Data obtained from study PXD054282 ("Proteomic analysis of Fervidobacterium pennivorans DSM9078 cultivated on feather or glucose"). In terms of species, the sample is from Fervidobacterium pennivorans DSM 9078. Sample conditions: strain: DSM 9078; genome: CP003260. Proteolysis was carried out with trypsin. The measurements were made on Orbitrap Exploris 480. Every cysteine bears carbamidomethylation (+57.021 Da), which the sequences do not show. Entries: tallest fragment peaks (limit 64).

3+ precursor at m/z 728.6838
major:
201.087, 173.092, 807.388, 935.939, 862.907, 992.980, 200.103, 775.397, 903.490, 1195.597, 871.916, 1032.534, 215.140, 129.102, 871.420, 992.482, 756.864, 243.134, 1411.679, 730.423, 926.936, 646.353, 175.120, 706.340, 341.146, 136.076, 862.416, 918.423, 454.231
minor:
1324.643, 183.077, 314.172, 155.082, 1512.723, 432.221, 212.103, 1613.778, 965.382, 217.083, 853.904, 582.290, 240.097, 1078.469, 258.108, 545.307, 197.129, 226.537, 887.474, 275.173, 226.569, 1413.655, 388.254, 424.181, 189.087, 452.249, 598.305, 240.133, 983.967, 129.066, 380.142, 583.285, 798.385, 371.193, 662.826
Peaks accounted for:
175.12	y1 +R
432.22	y3 +QE
545.31	y4 +L
646.35	y5 +T
775.40	y6 +E
903.49	y7 +K
452.25	y7(2+)
1032.53	y8 +E
1195.60	y9 +Y
598.31	y9(2+)
1324.64	y10 +E
662.83	y10(2+)
1411.68	y11 +S
706.34	y11(2+)
1512.72	y12 +T
756.86	y12(2+)
1613.78	y13 +T
807.39	y13(2+)
871.42	y14(2+) +Q
935.94	y15(2+) +E
992.48	y16(2+) +I
201.09	b2 +AQ[Deamidated]
314.17	b3 +I
798.39	y13-H2O(2+)
862.42	y14-H2O(2+)
862.91	y14-NH3(2+)
926.94	y15-H2O(2+)
983.97	y16-NH3(2+)
183.08	b2-H2O
173.09	a2
189.09	TS internal
197.13	TL-H2O internal
215.14	TL internal
217.08	SE internal
240.10	EQ-H2O internal
243.13	Q[Deamidated]I internal
258.11	EQ internal
371.19	IEQ internal
136.08	Y immonium
871.92	y14(2+)+i
992.98	y16(2+)+i
Rank 1: AQ[Deamidated]IEQTTSEYEKETLQER (about even); alternatively AQIEQTTSEYEKETLQER as its M+1 isotope (less likely)
Protein match: Chaperonin GroEL (groEL, H9U9J6)
Species: Fervidobacterium pennivorans
Precursor neutral mass: 2183.030 Da